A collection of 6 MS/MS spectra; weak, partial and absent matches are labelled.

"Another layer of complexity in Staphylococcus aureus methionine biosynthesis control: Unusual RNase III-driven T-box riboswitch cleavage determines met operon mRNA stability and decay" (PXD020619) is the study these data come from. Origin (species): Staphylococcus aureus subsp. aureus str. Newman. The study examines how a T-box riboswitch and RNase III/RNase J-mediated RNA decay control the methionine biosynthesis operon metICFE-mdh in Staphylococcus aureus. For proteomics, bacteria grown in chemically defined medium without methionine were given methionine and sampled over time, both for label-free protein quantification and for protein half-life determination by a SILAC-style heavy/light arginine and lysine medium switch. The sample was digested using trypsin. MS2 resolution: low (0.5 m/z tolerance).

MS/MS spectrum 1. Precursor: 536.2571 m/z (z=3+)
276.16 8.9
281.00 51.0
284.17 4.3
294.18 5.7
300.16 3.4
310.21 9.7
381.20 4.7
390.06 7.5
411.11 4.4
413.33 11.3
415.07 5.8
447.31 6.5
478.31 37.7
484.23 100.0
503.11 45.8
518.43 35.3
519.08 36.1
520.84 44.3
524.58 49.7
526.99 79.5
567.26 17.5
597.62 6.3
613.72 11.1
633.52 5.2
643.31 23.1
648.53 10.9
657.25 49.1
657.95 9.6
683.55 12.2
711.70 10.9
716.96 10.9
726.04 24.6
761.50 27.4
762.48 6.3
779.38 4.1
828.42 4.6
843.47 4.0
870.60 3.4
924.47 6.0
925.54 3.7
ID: GVHSADFNK[Label:13C(6)15N(2)]DDIDR[Label:13C(6)15N(4)] (confidence 0.99)
Precursor mass error: -0.5 ppm
Bond coverage: 10 of 13
Neutral mass: 1605.749 Da
Peak labels: 484.23 [y12^3] | 657.25 [y11^2] | 520.84 [y8^2] | 761.50 [y6-18] | 726.04 [y12^2] | 643.31 [y5] | 567.26 [b6] | 413.33 [y3] | 613.72 [y10^2] | 716.96 [y12-18^2] | 648.53 [y11-18^2] | 711.70 [b13^2] | 276.16 [b3-18] | 447.31 [y7^2] | 294.18 [b3] | 381.20 [b4] | 828.42 [b8] | 284.17 [b6^2] | 779.38 [y6] | 300.16 [y2]

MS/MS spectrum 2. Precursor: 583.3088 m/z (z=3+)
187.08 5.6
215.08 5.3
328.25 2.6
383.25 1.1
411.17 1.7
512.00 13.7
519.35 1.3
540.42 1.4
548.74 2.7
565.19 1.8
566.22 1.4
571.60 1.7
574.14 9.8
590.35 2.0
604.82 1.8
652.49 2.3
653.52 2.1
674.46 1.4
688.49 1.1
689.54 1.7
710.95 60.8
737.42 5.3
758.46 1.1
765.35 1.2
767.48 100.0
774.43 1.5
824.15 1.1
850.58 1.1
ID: TILPDDHPYSIGNLGK[Label:13C(6)15N(2)] (confidence 0.90)
Precursor mass error: +0.8 ppm
Bond coverage: 2 of 15
Neutral mass: 1746.905 Da
Peak labels: 767.48 [y14^2] | 710.95 [y13^2] | 512.00 [y14^3] | 187.08 [a2] | 215.08 [b2] | 328.25 [b3]

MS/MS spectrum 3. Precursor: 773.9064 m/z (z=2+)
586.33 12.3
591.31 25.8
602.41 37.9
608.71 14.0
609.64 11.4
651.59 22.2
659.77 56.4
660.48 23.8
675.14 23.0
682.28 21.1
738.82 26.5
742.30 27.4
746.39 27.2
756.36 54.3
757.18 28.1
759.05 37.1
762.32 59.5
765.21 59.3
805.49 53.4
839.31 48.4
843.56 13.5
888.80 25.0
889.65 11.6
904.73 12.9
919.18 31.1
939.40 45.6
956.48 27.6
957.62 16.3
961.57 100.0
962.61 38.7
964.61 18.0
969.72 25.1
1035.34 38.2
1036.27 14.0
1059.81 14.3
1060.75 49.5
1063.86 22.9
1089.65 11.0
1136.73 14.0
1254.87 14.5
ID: IDDNKGVTLAQASSK (confidence 0.99)
Precursor mass error: -1.0 ppm
Bond coverage: 7 of 14
Neutral mass: 1545.798 Da
Peak labels: 961.57 [y10] | 765.21 [p-18^2] | 659.77 [y13^2] | 805.49 [y8] | 962.61 [y10 M+1] | 602.41 [y12^2] | 956.48 [b9] | 742.30 [b7] | 591.31 [y6] | 957.62 [b9 M+1] | 843.56 [b8] | 586.33 [b5] | 1089.65 [y11]

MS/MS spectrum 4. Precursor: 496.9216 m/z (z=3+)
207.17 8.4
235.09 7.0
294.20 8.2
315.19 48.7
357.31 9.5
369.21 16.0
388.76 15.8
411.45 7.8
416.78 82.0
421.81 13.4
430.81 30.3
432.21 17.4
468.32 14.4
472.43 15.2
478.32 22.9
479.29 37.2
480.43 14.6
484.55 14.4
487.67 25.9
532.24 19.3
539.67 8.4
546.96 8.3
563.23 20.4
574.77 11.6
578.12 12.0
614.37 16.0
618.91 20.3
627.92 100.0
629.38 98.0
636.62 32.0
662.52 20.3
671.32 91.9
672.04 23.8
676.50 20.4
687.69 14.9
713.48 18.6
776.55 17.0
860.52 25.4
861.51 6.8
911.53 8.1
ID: FSELHVFPYSPR[Label:13C(6)15N(4)] (confidence 0.99)
Precursor mass error: -0.5 ppm
Bond coverage: 8 of 11
Neutral mass: 1487.743 Da
Peak labels: 627.92 [y10^2] | 629.38 [y5] | 671.32 [y11^2] | 315.19 [y5^2] | 479.29 [b8^2] | 430.81 [b7^2] | 860.52 [b7] | 563.23 [y9^2] | 662.52 [y11-18^2] | 532.24 [y4] | 713.48 [b6] | 776.55 [y6] | 614.37 [b5] | 369.21 [y3] | 388.76 [y6^2] | 421.81 [b7-18^2] | 357.31 [b6^2] | 207.17 [a2] | 235.09 [b2] | 861.51 [b7 M+1]

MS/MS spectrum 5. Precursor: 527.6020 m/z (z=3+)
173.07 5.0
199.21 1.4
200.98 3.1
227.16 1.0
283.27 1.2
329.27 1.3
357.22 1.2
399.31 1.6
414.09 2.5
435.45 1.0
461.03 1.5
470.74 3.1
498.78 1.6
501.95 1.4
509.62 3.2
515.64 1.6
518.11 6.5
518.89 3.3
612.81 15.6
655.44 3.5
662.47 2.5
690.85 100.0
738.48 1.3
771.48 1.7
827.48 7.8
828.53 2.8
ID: SIGVGQYQHDVNQK[Label:13C(6)15N(2)] (confidence 0.90)
Precursor mass error: +0.5 ppm
Bond coverage: 4 of 13
Neutral mass: 1579.784 Da
Peak labels: 690.85 [y12^2] | 612.81 [y10^2] | 173.07 [a2] | 200.98 [b2] | 414.09 [b5] | 662.47 [y11^2]

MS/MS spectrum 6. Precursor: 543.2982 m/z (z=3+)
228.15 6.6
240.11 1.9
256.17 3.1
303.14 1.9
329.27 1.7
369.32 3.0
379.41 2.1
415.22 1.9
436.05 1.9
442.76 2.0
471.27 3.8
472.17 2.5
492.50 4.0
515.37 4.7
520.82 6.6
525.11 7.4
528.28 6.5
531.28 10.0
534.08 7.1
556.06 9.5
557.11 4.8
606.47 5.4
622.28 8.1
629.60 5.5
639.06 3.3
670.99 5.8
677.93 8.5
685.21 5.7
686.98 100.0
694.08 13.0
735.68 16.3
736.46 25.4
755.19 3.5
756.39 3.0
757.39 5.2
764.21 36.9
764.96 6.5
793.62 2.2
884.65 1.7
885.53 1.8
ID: [Carbamidomethyl]-VVEVDQALLDKWR (confidence 0.35)
Neutral mass: 1626.873 Da
Peak labels: 686.98 [y11^2] | 736.46 [y12^2] | 677.93 [y11-18^2] | 622.28 [y10^2] | 228.15 [a2] | 515.37 [y8^2] | 471.27 [y3-18] | 256.17 [b2]